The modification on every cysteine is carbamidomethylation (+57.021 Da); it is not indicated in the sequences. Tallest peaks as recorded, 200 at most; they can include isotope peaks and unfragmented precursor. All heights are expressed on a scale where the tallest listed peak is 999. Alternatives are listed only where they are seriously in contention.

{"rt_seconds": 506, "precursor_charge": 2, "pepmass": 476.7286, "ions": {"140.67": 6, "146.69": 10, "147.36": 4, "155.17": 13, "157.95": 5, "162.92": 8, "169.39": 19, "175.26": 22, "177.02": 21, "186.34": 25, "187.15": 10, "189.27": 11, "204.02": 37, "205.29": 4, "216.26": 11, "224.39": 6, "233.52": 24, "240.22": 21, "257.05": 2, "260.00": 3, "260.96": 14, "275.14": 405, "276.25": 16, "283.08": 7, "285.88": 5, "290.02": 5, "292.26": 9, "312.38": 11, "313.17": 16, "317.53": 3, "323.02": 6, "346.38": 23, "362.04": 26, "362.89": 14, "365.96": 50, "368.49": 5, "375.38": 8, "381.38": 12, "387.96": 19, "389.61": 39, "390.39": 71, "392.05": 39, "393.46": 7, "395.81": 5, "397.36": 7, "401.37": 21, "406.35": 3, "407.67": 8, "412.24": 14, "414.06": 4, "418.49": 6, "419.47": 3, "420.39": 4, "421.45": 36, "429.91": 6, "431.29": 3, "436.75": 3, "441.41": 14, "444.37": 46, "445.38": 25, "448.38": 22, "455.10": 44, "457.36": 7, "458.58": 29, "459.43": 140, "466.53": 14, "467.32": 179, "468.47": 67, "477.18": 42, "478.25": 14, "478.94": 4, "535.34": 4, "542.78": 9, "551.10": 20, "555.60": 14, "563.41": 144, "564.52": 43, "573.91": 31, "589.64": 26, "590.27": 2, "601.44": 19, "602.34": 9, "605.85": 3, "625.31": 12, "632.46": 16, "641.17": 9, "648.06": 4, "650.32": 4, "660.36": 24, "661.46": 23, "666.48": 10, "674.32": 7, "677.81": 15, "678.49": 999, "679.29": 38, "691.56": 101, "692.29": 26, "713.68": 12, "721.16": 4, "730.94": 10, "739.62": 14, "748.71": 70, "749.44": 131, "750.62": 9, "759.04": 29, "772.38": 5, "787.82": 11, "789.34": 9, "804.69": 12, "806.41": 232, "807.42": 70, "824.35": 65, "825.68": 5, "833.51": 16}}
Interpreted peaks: y3 275.14, y4 390.39, b4 448.38, b5 563.41, b6 678.49, b7 749.44, b8 806.41, b6-18 660.36, b5 iso1 564.52, b7 iso1 750.62, b8 iso1 807.42
Best hit: GFSRDDAGK
Probability correct: 99%
Molecular formula: C39H61N13O15
Precursor mass error: +1.7 ppm
Measured neutral mass: 951.443 Da
Specificity: one end was not made by the enzyme
Order taken from the database: G1-R4

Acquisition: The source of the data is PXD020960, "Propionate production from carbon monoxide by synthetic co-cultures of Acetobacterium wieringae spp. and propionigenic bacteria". Species listed for the study: Acetobacterium wieringae and Anaerotignum neopropionicum DSM 3847. The study asks how a synthetic co-culture of the carboxydotrophic acetogen Acetobacterium wieringae strain JM and the propionigenic Anaerotignum neopropionicum converts carbon monoxide into propionate. Co-cultures grown on CO with acetate were sampled for proteomics at the acetogenic phase (day 4) and at later propionigenic phases (days 11 and 15); gel lanes were cut into slices and measured separately. For digestion, trypsin was used. MS/MS on LTQ Orbitrap, fragmentation by CID. Fragment tolerance: 0.5 m/z.